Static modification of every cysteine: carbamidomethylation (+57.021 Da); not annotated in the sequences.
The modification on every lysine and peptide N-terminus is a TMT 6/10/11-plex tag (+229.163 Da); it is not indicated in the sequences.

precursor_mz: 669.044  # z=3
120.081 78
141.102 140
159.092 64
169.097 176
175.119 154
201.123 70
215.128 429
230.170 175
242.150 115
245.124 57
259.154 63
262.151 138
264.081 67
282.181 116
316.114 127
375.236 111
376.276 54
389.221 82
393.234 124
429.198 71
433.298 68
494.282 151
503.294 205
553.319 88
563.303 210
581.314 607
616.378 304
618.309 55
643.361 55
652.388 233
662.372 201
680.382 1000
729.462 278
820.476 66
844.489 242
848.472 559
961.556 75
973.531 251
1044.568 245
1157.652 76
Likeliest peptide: YTSVPALAEDILQLSR
Assignment confidence: very strong, 99%
Modified residues: only the fixed ones
Formula: C87[13C]4H150N21[15N]O28
Calculated mass: 2004.1094 Da
Share of listed intensity explained: 86%
Bonds covered: 14 of 15
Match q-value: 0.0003
Protein match: Mitoguardin 2 (Miga2, A6JTY1)
Protein positions: 543-558
Organism: Rattus norvegicus
Neutral mass: 2004.110 Da
Identified fragments: int(PA-CO) 141.102, int(PA) 169.097, y1 175.119, int(LS) 201.123, intact tag 230.170, int(LQ) 242.150, y2-NH3 245.124, y2 262.151, int(PAL) 282.181, int(AED) 316.114, y3 375.236, b1 393.234, int(LAED) 429.198, b2 494.282, y4 503.294, a3 553.319, b3-H2O 563.303, b3 581.314, y5 616.378, a4 652.388, b4-H2O 662.372, b4 680.382, y6 729.462, a6 820.476, y7 844.489, b6 848.472, b7 961.556, y8 973.531, y9 1044.568, y10 1157.652

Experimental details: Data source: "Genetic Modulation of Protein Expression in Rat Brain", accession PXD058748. Taxonomy: Rattus norvegicus. Experimental condition: material: whole brain. enzyme=trypsin. MS/MS on Orbitrap Fusion, fragmentation by HCD.